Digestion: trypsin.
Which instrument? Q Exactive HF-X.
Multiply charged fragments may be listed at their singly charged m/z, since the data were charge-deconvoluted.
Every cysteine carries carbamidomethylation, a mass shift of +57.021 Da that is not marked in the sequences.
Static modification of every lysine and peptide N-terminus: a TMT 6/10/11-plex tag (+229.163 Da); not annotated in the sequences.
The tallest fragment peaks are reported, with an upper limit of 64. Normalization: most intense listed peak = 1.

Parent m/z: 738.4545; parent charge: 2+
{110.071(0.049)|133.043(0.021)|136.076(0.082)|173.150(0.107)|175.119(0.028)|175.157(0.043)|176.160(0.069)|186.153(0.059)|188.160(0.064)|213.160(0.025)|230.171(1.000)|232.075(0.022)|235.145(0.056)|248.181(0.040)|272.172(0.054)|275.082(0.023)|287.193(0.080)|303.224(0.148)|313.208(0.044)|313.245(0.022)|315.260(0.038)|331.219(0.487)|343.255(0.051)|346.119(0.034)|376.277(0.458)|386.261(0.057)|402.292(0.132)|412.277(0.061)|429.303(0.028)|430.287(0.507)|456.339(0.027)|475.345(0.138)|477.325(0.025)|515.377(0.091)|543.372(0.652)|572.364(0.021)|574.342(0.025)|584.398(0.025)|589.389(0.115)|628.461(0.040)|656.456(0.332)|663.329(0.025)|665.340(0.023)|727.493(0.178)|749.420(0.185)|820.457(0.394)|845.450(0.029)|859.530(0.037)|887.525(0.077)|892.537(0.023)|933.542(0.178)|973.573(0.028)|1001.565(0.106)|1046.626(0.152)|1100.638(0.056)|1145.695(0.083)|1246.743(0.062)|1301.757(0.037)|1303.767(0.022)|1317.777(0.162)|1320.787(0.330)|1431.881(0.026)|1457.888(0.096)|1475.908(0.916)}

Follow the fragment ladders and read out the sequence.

Precursor m/z 738.4545, charge 2+, neutral mass 1474.894 Da.

The y-ion series, read from the C-terminus, with a start of 19.018 (water plus a proton):
y1 376.277: +357.259 = K(+229.16)
y2 475.345: +99.068 = V
y3 589.389: +114.044 = N
y4 749.420: +160.031 = C(+57.02)
y5 820.457: +71.037 = A
y6 933.542: +113.085 = L/I
y7 1046.626: +113.084 = L/I
y8 1145.695: +99.069 = V
From the last y ion to the intact peptide (MH+): 330.21 = T with the terminal +229.16

b ions, from the N-terminus, starting at a proton (1.007):
b1 331.219: +330.212 = T with the terminal +229.16
b2 430.287: +99.068 = V
b3 543.372: +113.085 = L/I
b4 656.456: +113.084 = L/I
b5 727.493: +71.037 = A
b6 887.525: +160.032 = C(+57.02)
b7 1001.565: +114.040 = N
b8 1100.638: +99.073 = V
The whole peptide (MH+ - H2O) lies 357.25 above the last b ion, matching K(+229.16)

The peptide in the match is TVLIACNVK, at 1474.895 Da by calculation. Caveat: nothing in these steps tells L from I.

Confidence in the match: 99%
Matched peaks: 376.277 [y(1)], 475.345 [y(2)], 589.389 [y(3)], 749.420 [y(4)], 820.457 [y(5)], 933.542 [y(6)], 1046.626 [y(7)], 1145.695 [y(8)], 331.219 [b(1)], 430.287 [b(2)], 543.372 [b(3)], 656.456 [b(4)], 727.493 [b(5)], 887.525 [b(6)], 1001.565 [b(7)], 1100.638 [b(8)], 572.364 [y(3)-NH3], 412.277 [b(2)-H2O], 303.224 [a(1)], 402.292 [a(2)], 515.377 [a(3)], 628.461 [a(4)], 859.530 [a(6)], 973.573 [a(7)], 1475.908 [parent], 213.160 [VL internal], 232.075 [AC internal], 275.082 [CN internal], 346.119 [ACN internal], 133.043 [imm. C(cam)], 230.171 [intact tag]